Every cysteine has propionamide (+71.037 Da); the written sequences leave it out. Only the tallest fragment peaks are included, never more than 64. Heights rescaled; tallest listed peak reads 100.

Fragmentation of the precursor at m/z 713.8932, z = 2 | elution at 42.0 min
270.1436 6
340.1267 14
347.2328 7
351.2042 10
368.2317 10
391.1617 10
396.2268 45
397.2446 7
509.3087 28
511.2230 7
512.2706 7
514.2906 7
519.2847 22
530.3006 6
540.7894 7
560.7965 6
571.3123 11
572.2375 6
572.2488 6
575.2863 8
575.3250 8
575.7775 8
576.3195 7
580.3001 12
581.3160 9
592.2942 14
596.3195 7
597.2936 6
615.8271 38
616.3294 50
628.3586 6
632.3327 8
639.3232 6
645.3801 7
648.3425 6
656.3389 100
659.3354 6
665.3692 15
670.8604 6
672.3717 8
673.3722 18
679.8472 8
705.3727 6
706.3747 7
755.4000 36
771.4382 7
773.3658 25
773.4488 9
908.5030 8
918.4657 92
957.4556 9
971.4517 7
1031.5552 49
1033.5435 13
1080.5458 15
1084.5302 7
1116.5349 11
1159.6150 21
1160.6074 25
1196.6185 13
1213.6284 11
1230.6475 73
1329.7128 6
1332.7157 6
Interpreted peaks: 347.2328 -> y3 | 519.2847 -> y5 | 656.3389 -> y6 | 755.4000 -> y7 | 918.4657 -> y8 | 1031.5552 -> y9 | 1159.6150 -> y10 | 580.3001 -> y10++ | 1230.6475 -> y11 | 615.8271 -> y11++ | 1329.7128 -> y12 | 665.3692 -> y12++ | 396.2268 -> b4 | 509.3087 -> b5 | 672.3717 -> b6 | 771.4382 -> b7 | 908.5030 -> b8 | 1080.5458 -> b10 | 571.3123 -> y10-H2O++ | 1213.6284 -> y11-NH3 | 575.2863 -> b11-H2O++ | 575.7775 -> b11-NH3++ | 632.3327 -> b12-NH3++ | 368.2317 -> a4 | 705.3727 -> precursor-NH3++ | 616.3294 -> y11++ isotope
Proposed peptide: PVAQIYVHGDSLK
How sure: 99%
Not ruled out: none in contention
Monoisotopic mass: 1425.7616 Da
Error: +7.2 ppm
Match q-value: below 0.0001
Protein's organism: Homo sapiens
Precursor neutral mass: 1425.772 Da

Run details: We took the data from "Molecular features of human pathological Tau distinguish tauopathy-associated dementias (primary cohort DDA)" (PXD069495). Taxon: Homo sapiens. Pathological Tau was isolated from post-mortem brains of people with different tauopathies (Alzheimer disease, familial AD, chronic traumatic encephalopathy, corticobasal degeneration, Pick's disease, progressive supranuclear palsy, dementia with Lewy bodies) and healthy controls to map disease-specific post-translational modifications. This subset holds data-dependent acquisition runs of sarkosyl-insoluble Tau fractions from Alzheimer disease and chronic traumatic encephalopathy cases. The sample: material: cerebral cortex; clinical group: Alzheimer disease; extract: sarkosyl-insoluble fraction. Proteins were proteolysed with trypsin. The instrument was timsTOF Pro.